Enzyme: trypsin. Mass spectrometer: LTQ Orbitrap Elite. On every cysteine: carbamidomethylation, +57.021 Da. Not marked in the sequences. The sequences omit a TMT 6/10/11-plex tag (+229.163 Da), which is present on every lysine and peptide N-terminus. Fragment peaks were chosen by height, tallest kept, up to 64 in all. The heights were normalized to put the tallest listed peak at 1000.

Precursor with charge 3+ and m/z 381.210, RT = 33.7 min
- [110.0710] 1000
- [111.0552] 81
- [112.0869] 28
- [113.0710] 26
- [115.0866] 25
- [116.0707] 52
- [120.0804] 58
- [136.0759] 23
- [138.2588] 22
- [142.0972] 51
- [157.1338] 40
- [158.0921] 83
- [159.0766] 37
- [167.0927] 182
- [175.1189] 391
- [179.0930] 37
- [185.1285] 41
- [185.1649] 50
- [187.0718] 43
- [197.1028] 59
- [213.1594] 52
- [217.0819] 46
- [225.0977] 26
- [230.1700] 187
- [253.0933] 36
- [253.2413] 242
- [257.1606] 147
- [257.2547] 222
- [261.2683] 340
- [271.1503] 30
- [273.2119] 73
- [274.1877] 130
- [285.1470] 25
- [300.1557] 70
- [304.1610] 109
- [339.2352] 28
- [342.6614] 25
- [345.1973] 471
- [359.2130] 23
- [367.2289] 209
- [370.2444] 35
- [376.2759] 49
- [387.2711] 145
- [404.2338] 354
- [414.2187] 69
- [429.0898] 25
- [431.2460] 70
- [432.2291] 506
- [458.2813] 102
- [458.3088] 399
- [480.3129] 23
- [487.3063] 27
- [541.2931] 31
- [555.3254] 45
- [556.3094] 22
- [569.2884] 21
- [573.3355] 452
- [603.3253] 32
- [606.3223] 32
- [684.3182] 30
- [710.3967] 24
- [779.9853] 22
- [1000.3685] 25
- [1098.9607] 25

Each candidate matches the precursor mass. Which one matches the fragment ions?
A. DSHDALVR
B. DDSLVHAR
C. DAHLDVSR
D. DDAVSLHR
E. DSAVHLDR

A
b and y ion matches: 12 for A, 2 for B, 2 for C, 2 for D and 4 for E.

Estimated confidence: almost certain
Assignments: immonium H 110.0710 | b2 432.2291 | b1 345.1973 | y5 573.3355 | y4 458.3088 | y1 175.1189 | a2 404.2338 | cleaved tag 230.1700 | y2-NH3 257.1606 | y3 387.2711 | y2 274.1877 | y1-NH3 158.0921 | internal DAL 300.1557 | b2-H2O 414.2187 | internal SH-CO 197.1028 | internal LV 213.1594 | internal LV-CO 185.1649 | y5-H2O 555.3254 | internal DA 187.0718 | internal AL 185.1285 | internal AL-CO 157.1338 | internal DA-CO 159.0766 | internal HD 253.0933 | y3-NH3 370.2444 | a3 541.2931 | b4 684.3182 | immonium R-NH3 112.0869 | internal SH 225.0977 | b3++ 285.1470 | b4++ 342.6614 | y6 710.3967 | y5-NH3 556.3094 | b3 569.2884